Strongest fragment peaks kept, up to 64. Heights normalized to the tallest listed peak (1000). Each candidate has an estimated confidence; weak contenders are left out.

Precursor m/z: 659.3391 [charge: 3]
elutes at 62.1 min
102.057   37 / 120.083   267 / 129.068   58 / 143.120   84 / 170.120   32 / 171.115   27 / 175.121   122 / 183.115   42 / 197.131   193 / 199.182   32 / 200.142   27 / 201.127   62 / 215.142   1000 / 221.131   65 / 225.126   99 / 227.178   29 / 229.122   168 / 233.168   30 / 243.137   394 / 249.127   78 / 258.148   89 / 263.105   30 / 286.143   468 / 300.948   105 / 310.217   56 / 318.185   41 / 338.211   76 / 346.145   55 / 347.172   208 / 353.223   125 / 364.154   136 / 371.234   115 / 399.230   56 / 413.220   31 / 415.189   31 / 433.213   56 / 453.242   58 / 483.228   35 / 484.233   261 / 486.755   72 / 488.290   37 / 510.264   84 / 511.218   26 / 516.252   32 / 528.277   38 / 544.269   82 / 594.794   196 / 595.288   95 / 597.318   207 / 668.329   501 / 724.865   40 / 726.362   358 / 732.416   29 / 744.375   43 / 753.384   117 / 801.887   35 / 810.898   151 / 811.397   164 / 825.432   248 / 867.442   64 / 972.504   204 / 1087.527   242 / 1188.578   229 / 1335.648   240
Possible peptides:
1. EIIDGIFTDFVELHGDR (firm)
PTMs: none
Molecular formula: C89H134N22O29
Calculated monoisotopic mass: 1974.9687 Da
Intensity explained: 86%
Bonds covered: 14 of 16
Order not fixed by the main ion series: E1-I2, G15-D16
Annotated peaks: 102.06 = a1, 120.08 = imm(F), 143.12 = GI-CO internal, 171.12 = GI internal, 175.12 = y1, 199.18 = II-CO internal, 201.13 = ID-CO internal, 215.14 = a2, 221.13 = FT-CO internal, 225.13 = b2-H2O, 227.18 = II internal, 229.12 = ID internal, 243.14 = b2, 249.13 = FT internal, 263.11 = DF internal, 286.14 = IDG internal, 318.19 = GIF internal, 338.21 = b3-H2O, 346.15 = FTD-H2O internal, 347.17 = y3, 364.15 = FTD internal, 399.23 = IIDG internal, 413.22 = y7++, 433.21 = DGIF internal, 453.24 = b4-H2O, 484.23 = y4, 486.76 = y8++, 510.26 = b5-H2O, 528.28 = b5, 544.27 = y9++, 594.79 = y10++, 597.32 = y5, 668.33 = y11++, 724.87 = y12++, 726.36 = y6, 744.38 = y13-H2O++, 753.38 = y13++, 801.89 = y14-H2O++, 810.90 = y14++, 811.40 = y14++ 13C, 825.43 = y7, 867.44 = y15++, 972.50 = y8, 1087.53 = y9, 1188.58 = y10, 1335.65 = y11

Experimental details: Recorded for this sample: material: bacterial cells; medium: meat simulation medium; time: exponential growth phase. The proteins had been digested by trypsin. Data were collected with HCD fragmentation on Q Exactive HF-X.